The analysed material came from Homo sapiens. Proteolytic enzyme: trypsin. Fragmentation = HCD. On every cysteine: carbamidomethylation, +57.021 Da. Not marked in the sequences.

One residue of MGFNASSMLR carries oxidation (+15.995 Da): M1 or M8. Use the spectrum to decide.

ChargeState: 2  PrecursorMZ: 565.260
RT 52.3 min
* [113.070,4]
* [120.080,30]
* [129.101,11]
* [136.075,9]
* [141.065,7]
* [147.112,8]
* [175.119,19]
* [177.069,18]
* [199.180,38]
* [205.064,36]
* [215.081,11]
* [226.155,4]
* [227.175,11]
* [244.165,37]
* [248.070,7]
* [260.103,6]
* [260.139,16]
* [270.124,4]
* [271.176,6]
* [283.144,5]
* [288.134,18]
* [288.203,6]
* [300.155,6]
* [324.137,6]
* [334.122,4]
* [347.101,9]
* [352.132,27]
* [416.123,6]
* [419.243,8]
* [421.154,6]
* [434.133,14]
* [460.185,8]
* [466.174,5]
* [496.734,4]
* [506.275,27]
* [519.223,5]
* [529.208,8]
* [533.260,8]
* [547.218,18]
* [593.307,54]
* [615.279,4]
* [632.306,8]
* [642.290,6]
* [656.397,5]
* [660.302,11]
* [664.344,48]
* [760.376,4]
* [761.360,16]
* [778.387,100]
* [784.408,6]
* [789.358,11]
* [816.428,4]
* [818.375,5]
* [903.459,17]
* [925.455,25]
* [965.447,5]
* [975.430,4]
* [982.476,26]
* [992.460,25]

The modification is placed on M1, which gives M[+15.9949]GFNASSMLR. ion(s): y5 at 593.307, y6 at 664.344 and y7 at 778.387 | fits: M1 | does not fit: M8.

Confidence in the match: 99%
Labelled peaks: 120.080: Imm-F | 141.065: b2-CH4SO | 175.119: y1 | 177.069: a2 | 205.064: b2 | 271.176: y2-NH3 | 288.134: b3-CH4SO | 288.203: y2 | 324.137: a3 | 334.122: b3-H2O | 352.132: b3 | 419.243: y3 | 466.174: b4 | 506.275: y4 | 533.260: precursor-CH4SO++ | 593.307: y5 | 664.344: y6 | 760.376: y7-H2O | 761.360: y7-NH3 | 778.387: y7 | 925.455: y8 | 965.447: y9-NH3 | 982.476: y9